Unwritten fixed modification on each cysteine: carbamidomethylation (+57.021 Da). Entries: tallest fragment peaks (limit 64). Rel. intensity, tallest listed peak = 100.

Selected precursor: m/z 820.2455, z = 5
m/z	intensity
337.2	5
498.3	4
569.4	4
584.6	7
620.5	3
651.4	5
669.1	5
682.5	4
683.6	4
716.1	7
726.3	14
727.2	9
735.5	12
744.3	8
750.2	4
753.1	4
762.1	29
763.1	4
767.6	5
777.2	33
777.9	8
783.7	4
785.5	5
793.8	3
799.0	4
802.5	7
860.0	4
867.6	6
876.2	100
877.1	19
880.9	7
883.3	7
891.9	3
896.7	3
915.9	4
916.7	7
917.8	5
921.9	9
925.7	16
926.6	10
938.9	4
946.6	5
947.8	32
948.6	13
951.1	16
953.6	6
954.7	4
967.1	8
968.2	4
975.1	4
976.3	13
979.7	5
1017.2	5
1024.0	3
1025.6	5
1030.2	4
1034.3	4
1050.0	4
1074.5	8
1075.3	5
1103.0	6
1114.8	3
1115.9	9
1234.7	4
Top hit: ALIVTADANEAVALSARNIPGVTVVEAN[Deamidated]GINVLDVVNHEK [65%] / ALIVTADANEAVALSARNIPGVTVVEANGIN[Deamidated]VLDVVNHEK [10%] / ALIVTADANEAVALSARNIPGVTVVEANGINVLDVVN[Deamidated]HEK [10%]
The peaks do not settle the modification site.
From protein: Large ribosomal subunit protein uL4 (rplD, P42921)
Protein positions: 152-191
Taxon: Bacillus subtilis
Peak assignments (top candidate): 953.6 -> y8+; 726.3 -> y13++; 762.1 -> y14++; 876.2 -> y16++; 925.7 -> y17++; 976.3 -> y18++; 735.5 -> y21+++; 498.3 -> b5+; 569.4 -> b6+; 947.8 -> b19++; 954.7 -> y8+ isotope

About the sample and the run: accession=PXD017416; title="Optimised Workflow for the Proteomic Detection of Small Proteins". In terms of species, the sample is from Bacillus subtilis subsp. subtilis str. 168. Conditions of this sample: strain: 168 trp+; material: cells (intracellular proteins); extract: Lys-C digest; method: LTQ Orbitrap Elite, CID. Fragmentation used: CID. Fragment m/z values are accurate only to about 0.5.